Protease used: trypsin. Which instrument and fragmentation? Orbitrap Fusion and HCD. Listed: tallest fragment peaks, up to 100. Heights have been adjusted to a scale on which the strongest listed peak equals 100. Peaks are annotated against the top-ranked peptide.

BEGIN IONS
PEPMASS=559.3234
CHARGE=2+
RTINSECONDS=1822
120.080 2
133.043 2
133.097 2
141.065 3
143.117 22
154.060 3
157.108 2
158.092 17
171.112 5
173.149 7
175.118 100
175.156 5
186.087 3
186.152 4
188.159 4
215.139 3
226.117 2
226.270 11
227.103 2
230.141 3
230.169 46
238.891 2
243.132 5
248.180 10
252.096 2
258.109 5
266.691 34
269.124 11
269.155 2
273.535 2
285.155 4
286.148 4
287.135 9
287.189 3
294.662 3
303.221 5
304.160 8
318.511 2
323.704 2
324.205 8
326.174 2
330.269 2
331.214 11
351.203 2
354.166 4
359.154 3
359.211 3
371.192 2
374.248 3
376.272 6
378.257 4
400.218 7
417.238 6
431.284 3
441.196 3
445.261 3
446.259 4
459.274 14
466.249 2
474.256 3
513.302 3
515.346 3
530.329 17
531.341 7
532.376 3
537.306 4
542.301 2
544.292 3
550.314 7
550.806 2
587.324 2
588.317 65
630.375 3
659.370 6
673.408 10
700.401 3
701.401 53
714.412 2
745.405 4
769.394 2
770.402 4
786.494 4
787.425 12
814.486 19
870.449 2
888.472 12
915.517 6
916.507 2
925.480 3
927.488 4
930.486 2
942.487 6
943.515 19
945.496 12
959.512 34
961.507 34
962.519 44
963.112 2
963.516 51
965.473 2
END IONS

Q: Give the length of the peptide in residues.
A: A total of 7 residues.

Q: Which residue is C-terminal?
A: Arginine, symbol R.

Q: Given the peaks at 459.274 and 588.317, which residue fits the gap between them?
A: Taking the difference yields 129.043, in agreement with glutamate (E), residue mass 129.043.

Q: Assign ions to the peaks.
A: 175.118 = y1 +R; 304.160 = y2 +E; 417.238 = y3 +L; 530.329 = y4 +L; 659.370 = y5 +E; 787.425 = y6 +Q; 331.214 = b1 +(+229.16)-T; 459.274 = b2 +Q; 588.317 = b3 +E; 701.401 = b4 +L; 814.486 = b5 +L; 943.515 = b6 +E; 157.108 = y1-H2O; 158.092 = y1-NH3; 286.148 = y2-H2O; 287.135 = y2-NH3; 400.218 = y3-NH3; 513.302 = y4-NH3; 770.402 = y6-NH3; 303.221 = a1; 431.284 = a2; 673.408 = a4; 786.494 = a5; 550.314 = prec-H2O++; 550.806 = prec-NH3++; 215.139 = int(EL-CO); 243.132 = int(EL); 258.109 = int(QE); 371.192 = int(QEL); 230.169 = tag ion

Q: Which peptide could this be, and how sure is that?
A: (+229.16)-TQELLER (prob. 99%)

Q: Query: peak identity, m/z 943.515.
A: It is b6 at m/z 943.515: the first 6 residues (TQELLE), charge 1+.

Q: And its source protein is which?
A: Alanine--tRNA ligase, mitochondrial (AARS2, Q5JTZ9), residues 871 to 877.

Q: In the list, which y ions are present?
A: y1, y2, y3, y4, y5 and y6.

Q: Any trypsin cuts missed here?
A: The peptide contains none.